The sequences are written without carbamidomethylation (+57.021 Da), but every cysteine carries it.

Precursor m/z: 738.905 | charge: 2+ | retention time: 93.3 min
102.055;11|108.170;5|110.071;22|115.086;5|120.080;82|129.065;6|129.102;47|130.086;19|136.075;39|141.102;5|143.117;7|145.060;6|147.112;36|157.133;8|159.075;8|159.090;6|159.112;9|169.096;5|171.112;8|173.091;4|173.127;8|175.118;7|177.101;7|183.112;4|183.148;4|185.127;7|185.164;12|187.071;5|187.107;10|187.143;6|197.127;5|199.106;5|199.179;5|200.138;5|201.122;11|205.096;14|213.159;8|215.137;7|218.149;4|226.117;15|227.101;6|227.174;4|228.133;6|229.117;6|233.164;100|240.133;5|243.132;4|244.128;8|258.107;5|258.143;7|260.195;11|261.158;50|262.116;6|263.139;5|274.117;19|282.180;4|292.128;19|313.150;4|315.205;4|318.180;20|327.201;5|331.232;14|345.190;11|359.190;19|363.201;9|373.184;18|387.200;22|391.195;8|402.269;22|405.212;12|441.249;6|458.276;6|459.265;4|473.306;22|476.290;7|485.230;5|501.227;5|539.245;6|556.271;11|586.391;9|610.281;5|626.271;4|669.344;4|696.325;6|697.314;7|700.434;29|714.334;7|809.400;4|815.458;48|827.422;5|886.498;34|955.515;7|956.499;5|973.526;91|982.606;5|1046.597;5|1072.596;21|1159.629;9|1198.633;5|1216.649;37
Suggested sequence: IFGSVSADNIAAAIK (prob. 99%)
Elemental formula: C66H109N17O21 | Monoisotopic mass: 1475.7984 Da | Intensity explained: 69% | Bonds covered: 13 of 14
Peak annotations: a2 = 233.164, y10 = 973.526, imm(F) = 120.080, b2 = 261.158, y8 = 815.458, y1-H2O = 129.102, y13 = 1216.649, y1 = 147.112, y9 = 886.498, y7 = 700.434, b4-H2O = 387.200, y4 = 402.269, y5 = 473.306, y11 = 1072.596, b3 = 318.180, int. FGS = 292.128, y1-NH3 = 130.086, int. FGS-H2O = 274.117, int. GSV-H2O = 226.117, y3 = 331.232, int. FG = 205.096, b4 = 405.212, y2 = 260.195, int. SV = 187.107, y12 = 1159.629, int. SV-CO = 159.112, y6 = 586.391, int. GSV = 244.128, int. IA-CO = 157.133, int. FGSV = 391.195, int. SA = 159.075, int. IA = 185.127, y10-H2O = 955.515, int. VSA = 258.143, int. FG-CO = 177.101, int. NI = 228.133, int. GS = 145.060, int. SV-H2O = 169.096, y10-NH3 = 956.499, int. IAAA = 327.201, int. NI-CO = 200.138, int. AD = 187.071, int. VSA-H2O = 240.133, y13-H2O = 1198.633

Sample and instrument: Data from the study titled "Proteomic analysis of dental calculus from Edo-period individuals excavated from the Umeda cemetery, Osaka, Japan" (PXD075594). Sample conditions: organism: Homo sapiens; material: dental calculus (archaeological). Proteins were digested with trypsin. Spectra were recorded on Q Exactive Plus using HCD fragmentation.